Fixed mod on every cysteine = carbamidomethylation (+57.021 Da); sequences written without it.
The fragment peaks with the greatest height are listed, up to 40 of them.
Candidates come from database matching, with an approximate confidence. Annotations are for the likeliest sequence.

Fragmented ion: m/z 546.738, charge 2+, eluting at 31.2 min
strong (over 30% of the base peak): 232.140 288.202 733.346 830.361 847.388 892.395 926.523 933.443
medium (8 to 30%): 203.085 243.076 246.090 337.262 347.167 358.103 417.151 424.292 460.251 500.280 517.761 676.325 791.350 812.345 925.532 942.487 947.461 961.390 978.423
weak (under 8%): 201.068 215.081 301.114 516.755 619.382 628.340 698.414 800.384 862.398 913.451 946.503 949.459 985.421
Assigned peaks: 232.140 = y2 | 246.090 = b2 | 301.114 = int(NGE) | 347.167 = y3 | 417.151 = b4 | 460.251 = y4 | 676.325 = y6 | 733.346 = y7 | 830.361 = y8-NH3 | 847.388 = y8 | 978.423 = y9
Candidate: [Carbamyl]-AMNGESLDGR
Estimated confidence: confident
Other contenders: n/a
Explained intensity: 45%
Bond coverage: 7 of 9
Source protein: RNA-binding protein 3 (RBM3, P98179)
Measured neutral mass: 1091.461 Da

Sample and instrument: Derived from Homo sapiens. Recorded for this sample: strain: BT-474; material: cultured breast cancer cells; extract: full proteome, hydrophilic strong anion exchange fractionation; fraction: 9. Protease for the digest: trypsin. Peptides were fragmented with HCD.